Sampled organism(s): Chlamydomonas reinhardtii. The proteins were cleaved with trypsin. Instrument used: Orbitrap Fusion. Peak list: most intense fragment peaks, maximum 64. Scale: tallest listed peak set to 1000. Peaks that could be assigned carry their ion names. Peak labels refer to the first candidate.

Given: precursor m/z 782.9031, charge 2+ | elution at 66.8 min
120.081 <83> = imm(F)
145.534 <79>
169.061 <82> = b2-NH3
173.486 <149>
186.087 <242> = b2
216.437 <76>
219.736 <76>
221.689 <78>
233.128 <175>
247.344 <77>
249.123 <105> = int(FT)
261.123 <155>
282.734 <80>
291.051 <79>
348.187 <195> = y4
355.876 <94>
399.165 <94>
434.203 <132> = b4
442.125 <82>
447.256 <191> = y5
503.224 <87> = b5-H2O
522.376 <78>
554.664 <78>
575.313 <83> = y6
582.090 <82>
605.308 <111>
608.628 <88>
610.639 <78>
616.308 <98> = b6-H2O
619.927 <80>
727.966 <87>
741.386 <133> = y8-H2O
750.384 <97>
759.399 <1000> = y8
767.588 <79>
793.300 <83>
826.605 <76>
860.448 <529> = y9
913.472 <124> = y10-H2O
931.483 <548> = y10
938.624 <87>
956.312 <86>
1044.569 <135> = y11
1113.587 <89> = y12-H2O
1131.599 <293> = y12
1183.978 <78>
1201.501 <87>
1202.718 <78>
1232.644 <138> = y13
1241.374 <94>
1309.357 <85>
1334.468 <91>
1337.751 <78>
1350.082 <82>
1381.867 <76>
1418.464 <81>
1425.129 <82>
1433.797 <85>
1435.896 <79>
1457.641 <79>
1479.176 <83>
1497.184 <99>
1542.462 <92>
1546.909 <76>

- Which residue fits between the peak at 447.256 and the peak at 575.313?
  The two peaks differ by 128.057; this matches glutamine (Q), residue mass 128.059.

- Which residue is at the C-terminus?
  Lysine (K).

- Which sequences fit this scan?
  1. ANFTSLATPSQVGSGK | 99%

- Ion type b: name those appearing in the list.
  b2 and b4.

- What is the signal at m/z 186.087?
  m/z 186.087 = b2; the first 2 residues (AN), charge 1+.

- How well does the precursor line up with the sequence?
  Referenced to the computed m/z of 782.9019, the error is +1.5 ppm.